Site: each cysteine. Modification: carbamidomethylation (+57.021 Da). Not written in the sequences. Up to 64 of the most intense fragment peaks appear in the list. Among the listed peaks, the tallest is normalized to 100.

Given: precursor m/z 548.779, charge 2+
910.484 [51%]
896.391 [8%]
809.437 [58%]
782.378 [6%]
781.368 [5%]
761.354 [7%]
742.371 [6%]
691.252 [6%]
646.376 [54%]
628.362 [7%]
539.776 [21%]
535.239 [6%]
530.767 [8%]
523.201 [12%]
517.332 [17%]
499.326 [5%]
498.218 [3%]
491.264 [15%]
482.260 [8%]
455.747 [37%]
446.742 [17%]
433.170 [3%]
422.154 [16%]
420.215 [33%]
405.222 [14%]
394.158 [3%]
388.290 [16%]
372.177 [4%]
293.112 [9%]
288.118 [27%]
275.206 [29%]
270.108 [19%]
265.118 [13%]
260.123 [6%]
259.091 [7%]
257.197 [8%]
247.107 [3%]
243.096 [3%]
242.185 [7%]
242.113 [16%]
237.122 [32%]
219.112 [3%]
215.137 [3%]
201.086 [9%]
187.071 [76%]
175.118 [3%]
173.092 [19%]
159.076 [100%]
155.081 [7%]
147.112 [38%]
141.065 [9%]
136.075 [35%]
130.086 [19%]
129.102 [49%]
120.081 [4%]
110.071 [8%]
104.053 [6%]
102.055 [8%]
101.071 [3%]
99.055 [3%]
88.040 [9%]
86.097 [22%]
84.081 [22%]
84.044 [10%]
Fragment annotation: 159.076 a2 | 187.071 b2 | 809.437 y6 | 646.376 y5 | 910.484 y7 | 129.102 y1-18 | 147.112 y1 | 455.747 y7(2+) | 136.075 imm Y | 237.122 int TY-28 | 275.206 y2 | 288.118 b3 | 86.097 imm L/I | 84.081 imm K-17 | 539.776 parent-18(2+) | 173.092 int AT | 130.086 y1-17 | 270.108 b3-18 | 517.332 y4 | 446.742 y7-18(2+) | 422.154 int YEE | 388.290 y3 | 491.264 y8(2+) | 405.222 y6(2+) | 265.118 int TY | 523.201 int TYEE | 84.044 imm E-18 | 293.112 int YE | 88.040 a1 | 482.260 y8-18(2+) | 102.055 imm E | 257.197 y2-18 | 259.091 int EE | 628.362 y5-18 | 155.081 int AT-18 | 242.185 int IK | 691.252 b6-18 | 535.239 int YEEI | 260.123 a3 | 499.326 y4-18 | 372.177 int EEI | 433.170 b4-18 | 247.107 int TY-18 | 394.158 int TYE
Shortlist:
1. DATYEEIKK, probability 0.99
Calculated monoisotopic mass: 1095.5448 Da | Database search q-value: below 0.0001 | Order taken from the database: none

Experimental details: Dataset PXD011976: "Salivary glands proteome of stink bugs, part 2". The material is from Nezara viridula. Experimental condition: material: salivary glands; sex and stage: mature female; extract: soluble protein extract, trypsin digest. The proteins underwent trypsin digestion. Data were collected on Q Exactive Plus.